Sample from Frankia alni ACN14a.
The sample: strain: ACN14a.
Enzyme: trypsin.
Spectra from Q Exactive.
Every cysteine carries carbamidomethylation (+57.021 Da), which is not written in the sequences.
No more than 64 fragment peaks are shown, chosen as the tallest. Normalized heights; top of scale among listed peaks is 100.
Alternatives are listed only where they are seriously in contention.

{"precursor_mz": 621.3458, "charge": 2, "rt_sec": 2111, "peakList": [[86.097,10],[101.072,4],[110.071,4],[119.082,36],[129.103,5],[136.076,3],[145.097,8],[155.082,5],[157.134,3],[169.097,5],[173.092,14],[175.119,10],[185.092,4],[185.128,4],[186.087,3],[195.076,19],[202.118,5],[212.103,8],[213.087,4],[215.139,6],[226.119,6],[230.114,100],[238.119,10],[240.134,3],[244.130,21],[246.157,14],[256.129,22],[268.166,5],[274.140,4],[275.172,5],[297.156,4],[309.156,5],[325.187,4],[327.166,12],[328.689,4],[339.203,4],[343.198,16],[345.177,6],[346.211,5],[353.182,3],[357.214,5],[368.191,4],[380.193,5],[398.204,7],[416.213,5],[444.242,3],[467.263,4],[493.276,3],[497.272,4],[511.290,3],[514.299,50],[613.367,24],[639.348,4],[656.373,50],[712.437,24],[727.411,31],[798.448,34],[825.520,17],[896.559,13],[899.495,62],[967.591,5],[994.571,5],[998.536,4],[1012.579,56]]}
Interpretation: TQLTAAPLAEAR
Confidence in the match: confident
Alternative assignments: none
Modifications: none
Chemical formula: C53H92N16O18
Calculated monoisotopic mass: 1240.6776 Da
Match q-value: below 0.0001
Precursor neutral mass: 1240.677 Da
Annotated peaks:
175.119 y1
246.157 y2
656.373 y6
328.689 y6(2+)
727.411 y7
798.448 y8
899.495 y9
1012.579 y10
230.114 b2
343.198 b3
444.242 b4
639.348 y6-NH3
994.571 y10-H2O
212.103 b2-H2O
213.087 b2-NH3
325.187 b3-H2O
497.272 b5-H2O
202.118 a2
157.134 int LA-CO
169.097 int AP
185.128 int LA
215.139 int LT
226.119 int TAA-H2O
240.134 int AAP
244.130 int TAA
357.214 int LTAA
86.097 imm. L/I
101.072 imm. Q
Another precursor seems to contribute: ATTAALVVPAAGAK [z=2] - b2 173.092, b3 274.140, y3 275.172, b4 345.177, y4 346.211, b5 416.213, y6 514.299, y7 613.367, y8 712.437, y9 825.520, y10 896.559, y11 967.591